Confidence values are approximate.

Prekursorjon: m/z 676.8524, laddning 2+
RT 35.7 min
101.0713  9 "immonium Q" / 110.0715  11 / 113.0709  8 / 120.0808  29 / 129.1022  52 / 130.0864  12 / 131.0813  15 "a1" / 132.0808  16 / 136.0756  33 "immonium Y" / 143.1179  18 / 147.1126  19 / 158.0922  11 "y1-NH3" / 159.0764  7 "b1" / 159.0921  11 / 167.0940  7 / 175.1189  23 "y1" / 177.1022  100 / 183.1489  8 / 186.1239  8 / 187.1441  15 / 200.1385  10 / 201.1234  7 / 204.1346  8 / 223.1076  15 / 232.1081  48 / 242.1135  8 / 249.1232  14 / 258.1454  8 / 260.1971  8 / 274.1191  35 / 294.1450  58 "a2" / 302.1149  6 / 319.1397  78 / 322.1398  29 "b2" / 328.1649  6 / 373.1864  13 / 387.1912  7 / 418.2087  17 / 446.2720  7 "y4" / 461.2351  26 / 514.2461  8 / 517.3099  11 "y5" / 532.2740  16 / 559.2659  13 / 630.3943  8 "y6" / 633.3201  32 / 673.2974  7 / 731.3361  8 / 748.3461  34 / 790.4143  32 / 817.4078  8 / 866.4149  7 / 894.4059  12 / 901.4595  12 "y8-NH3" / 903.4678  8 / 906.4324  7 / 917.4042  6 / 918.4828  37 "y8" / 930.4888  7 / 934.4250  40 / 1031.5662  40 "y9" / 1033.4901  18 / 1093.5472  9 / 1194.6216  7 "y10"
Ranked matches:
#1 (+57.02)-TYIQC(+57.02)IAAISR 65%

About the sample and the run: The sample was prepared from Equus caballus. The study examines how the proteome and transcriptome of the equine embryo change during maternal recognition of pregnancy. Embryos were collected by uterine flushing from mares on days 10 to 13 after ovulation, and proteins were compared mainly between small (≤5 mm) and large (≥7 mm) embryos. Experimental condition: material: embryo (conceptus). Digestion was done with trypsin. The spectra come from Q Exactive HF, and fragmentation was by HCD.